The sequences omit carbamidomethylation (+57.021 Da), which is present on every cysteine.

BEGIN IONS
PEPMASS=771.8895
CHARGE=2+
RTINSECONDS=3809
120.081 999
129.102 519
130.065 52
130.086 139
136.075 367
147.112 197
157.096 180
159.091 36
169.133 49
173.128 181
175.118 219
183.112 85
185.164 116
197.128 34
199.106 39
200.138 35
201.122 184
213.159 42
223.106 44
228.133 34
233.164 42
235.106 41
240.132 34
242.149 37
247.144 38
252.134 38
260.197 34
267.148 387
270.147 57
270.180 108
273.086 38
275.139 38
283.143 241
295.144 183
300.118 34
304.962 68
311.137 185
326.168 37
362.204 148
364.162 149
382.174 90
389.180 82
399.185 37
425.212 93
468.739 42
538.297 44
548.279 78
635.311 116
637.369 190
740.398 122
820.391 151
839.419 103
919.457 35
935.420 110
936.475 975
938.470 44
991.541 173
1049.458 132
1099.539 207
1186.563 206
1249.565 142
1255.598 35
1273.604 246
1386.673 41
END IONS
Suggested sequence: GVLSSYPSDVISYR (99%)
Molecular formula: C69H107N17O23
Matched intensity: 48%
Backbone bonds with an ion: 10 of 13
From protein: Mismatch repair endonuclease PMS2 (Pms2, P54279)
Location: 453-466
Species: Mus musculus
Neutral mass: 1541.764 Da
Residues the ladder does not order: G1-V2, S8-D9, S12-Y13
Peak labels:
| m/z | ion |
|---|---|
| 175.118 | y1 |
| 425.212 | y3 |
| 538.297 | y4 |
| 637.369 | y5 |
| 839.419 | y7 |
| 936.475 | y8 |
| 468.739 | y8^2+ |
| 1099.539 | y9 |
| 1186.563 | y10 |
| 1273.604 | y11 |
| 1386.673 | y12 |
| 157.096 | b2 |
| 270.180 | b3 |
| 919.457 | y8-NH3 |
| 1255.598 | y11-H2O |
| 129.102 | a2 |
| 173.128 | int. LS-CO |
| 183.112 | int. LS-H2O |
| 185.164 | int. VL-CO |
| 201.122 | int. LS |
| 213.159 | int. VL |
| 300.118 | int. PSD |
| 399.185 | int. PSDV |
| 136.075 | immonium Y |

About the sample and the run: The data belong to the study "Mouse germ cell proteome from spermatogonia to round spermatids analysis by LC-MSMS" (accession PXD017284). The sample derives from Mus musculus. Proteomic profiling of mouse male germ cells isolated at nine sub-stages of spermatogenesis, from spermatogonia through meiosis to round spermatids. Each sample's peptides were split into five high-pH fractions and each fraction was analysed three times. Experimental condition: material: male germ cells; fraction: fraction 4. Proteolytic enzyme: trypsin. Fragmentation was carried out by HCD, with Q Exactive HF as the instrument.